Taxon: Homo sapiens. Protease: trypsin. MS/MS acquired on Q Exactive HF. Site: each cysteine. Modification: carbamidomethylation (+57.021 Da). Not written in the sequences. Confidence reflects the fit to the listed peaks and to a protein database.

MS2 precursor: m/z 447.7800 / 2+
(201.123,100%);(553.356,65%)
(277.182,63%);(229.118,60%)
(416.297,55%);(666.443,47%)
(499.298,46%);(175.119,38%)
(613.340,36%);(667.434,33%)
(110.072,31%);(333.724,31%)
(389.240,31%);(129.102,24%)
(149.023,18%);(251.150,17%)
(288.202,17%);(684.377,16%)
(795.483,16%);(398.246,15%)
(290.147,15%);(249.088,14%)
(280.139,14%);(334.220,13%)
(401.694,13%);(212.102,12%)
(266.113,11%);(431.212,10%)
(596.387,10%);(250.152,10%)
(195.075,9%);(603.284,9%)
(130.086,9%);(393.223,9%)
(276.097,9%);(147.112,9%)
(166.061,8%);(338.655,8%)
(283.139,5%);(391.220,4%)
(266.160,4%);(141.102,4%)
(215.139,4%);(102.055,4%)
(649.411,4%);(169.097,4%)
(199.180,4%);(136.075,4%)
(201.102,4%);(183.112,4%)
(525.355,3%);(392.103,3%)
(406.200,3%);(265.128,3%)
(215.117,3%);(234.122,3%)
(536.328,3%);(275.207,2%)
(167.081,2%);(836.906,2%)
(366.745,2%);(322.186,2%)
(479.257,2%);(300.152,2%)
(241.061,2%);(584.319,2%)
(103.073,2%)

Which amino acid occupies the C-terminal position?
That is arginine (R).

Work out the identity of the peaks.
175.119 = y1, 288.202 = y2, 416.297 = y3, 553.356 = y4, 277.182 = y4^2+, 666.443 = y5, 333.724 = y5^2+, 795.483 = y6, 398.246 = y6^2+, 229.118 = b2, 479.257 = b4, 536.328 = y4-NH3, 649.411 = y5-NH3, 389.240 = y6-H2O^2+, 201.123 = a2, 251.150 = internal-IH, 266.160 = internal-HK, 102.055 = imm E, 110.072 = imm H

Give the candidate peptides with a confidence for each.
VEIHKLR
Chance of being right: 0.99
Likely interfering peptide: NPANPVQR (2+, m/z 448.24): 212.102 = b2, 283.139 = b3, 499.298 = y4, 613.340 = y5, 684.377 = y6